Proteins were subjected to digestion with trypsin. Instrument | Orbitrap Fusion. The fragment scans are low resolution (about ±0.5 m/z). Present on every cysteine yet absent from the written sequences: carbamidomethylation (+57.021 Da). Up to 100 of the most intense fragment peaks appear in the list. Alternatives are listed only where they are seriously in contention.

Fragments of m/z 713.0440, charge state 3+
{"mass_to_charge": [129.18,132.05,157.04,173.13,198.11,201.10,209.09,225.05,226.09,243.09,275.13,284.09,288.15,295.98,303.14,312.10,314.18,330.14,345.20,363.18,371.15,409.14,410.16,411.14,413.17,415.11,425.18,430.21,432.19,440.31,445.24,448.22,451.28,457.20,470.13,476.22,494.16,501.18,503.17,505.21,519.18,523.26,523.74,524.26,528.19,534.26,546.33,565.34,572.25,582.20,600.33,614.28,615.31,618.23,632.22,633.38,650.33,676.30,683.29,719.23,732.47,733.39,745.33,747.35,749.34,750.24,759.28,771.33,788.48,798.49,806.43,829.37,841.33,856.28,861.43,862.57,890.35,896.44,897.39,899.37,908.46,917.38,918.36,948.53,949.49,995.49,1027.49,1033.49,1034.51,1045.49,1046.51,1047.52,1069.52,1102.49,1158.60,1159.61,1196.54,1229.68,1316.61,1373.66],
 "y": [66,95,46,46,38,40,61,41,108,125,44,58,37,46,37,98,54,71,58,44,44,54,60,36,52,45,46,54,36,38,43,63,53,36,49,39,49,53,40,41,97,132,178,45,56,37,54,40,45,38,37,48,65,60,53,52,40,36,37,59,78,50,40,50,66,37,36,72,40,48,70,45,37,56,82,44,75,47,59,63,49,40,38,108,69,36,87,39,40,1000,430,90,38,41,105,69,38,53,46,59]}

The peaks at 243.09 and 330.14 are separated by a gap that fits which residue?
The residue mass of serine (S) is 87.03, which matches the gap of 87.05.

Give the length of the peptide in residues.
Its length is 21 residues.

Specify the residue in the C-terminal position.
It is lysine (K).

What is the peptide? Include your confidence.
- NQSISSFGSAIPSEVSTGLKK (confidence 0.99)

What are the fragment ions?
{"b2-H2O": 225.05, "b2-NH3": 226.09, "b2": 243.09, "y2": 275.13, "b3-H2O": 312.10, "b3": 330.14, "b4-H2O": 425.18, "y4": 445.24, "y10²⁺": 523.74, "y5": 546.33, "y7": 732.47, "b7-NH3": 747.35, "y8": 861.43, "y8+i": 862.57, "b9-H2O": 890.35, "b9": 908.46, "y9": 948.53, "y9+i": 949.49, "y10-H2O": 1027.49, "y10": 1045.49, "y10+i": 1046.51, "y11": 1158.60, "y11+i": 1159.61, "y12": 1229.68, "y14": 1373.66}